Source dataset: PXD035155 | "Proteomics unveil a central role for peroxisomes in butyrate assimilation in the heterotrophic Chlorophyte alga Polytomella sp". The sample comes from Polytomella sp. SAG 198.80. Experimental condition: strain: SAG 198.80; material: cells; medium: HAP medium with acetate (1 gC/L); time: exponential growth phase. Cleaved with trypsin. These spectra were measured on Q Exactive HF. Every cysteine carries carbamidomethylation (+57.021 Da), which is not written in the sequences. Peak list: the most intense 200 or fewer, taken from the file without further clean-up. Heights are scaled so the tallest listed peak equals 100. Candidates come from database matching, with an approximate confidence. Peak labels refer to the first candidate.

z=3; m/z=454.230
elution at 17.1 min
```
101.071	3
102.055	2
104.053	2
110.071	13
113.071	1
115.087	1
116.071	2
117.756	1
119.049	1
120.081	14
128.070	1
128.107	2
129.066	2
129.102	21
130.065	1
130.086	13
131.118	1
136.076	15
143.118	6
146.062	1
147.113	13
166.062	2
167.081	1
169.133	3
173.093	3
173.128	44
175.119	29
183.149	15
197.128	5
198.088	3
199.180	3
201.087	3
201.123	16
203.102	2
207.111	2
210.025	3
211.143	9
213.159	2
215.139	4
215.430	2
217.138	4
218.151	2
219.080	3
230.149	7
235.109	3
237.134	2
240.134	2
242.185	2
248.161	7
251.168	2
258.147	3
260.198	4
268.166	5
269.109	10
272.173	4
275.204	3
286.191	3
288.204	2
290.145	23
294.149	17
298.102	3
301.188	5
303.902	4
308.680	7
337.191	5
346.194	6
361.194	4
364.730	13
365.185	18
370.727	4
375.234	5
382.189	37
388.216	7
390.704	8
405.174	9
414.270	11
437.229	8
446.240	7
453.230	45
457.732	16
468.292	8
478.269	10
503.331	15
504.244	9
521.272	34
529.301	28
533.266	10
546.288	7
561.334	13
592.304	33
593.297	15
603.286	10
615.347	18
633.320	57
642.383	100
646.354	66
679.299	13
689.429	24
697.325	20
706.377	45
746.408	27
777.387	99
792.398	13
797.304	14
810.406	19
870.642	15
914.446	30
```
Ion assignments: 777.39 [y6], 646.35 [y5], 382.19 [internal LMH], 914.45 [y7], 175.12 [y1], 290.15 [y2], 697.33 [b6-H2O], 810.41 [b7-H2O], 457.73 [y7 2+], 110.07 [H immonium], 533.27 [y4], 405.17 [y3], 203.10 [b2], 104.05 [M immonium]
Candidate peptides: {"TTLMHMLKDDR": "99%"}
PTMs: none; Chemical formula: C56H97N17O18S2; Intensity explained: 28%; Cleavages seen: 8 of 10; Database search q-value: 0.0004; Protein match: Uncharacterized protein (PPAR00522_LOCUS21016, A0A7S0VK49); Location: 34-44